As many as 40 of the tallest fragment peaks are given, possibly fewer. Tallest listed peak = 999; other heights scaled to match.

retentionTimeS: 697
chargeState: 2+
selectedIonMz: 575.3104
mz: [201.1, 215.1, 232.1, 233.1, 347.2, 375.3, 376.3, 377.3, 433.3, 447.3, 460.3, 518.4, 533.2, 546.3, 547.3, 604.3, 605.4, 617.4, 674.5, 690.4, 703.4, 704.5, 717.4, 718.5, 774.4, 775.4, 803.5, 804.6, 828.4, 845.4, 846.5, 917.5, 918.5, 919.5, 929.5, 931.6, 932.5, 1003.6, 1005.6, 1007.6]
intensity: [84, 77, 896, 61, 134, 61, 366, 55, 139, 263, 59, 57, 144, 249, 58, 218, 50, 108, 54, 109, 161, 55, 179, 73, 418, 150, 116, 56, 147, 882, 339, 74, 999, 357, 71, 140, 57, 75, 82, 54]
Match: (+304.21)-AAVAGEDGR
Probability: 99%
Elemental formula: C40[13C]7H80N15[15N]O17 | Theoretical neutral mass: 1148.6093 Da | Mass error: -2.6 ppm | Bond coverage: 7 of 8 | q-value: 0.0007
Fragment ions:
215.1  y2-NH3
232.1  y2
347.2  y3
376.3  b1
377.3  b1 M+1
447.3  b2
518.4  a3
533.2  y5
546.3  b3
547.3  b3 M+1
604.3  y6
605.4  y6 M+1
617.4  b4
674.5  b5
703.4  y7
704.5  y7 M+1
774.4  y8
775.4  y8 M+1
803.5  b6
804.6  b6 M+1
918.5  b7
919.5  b7 M+1

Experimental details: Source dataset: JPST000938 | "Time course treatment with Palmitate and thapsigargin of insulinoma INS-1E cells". The origin of the sample is Rattus rattus. Recorded for this sample: material: INS-1E insulinoma cells; strain: INS-1E. Digestion protease: trypsin. Mass spectrometer: LTQ Orbitrap Velos. Fragmentation method: CID. The fragment scans are low resolution (about ±0.5 m/z).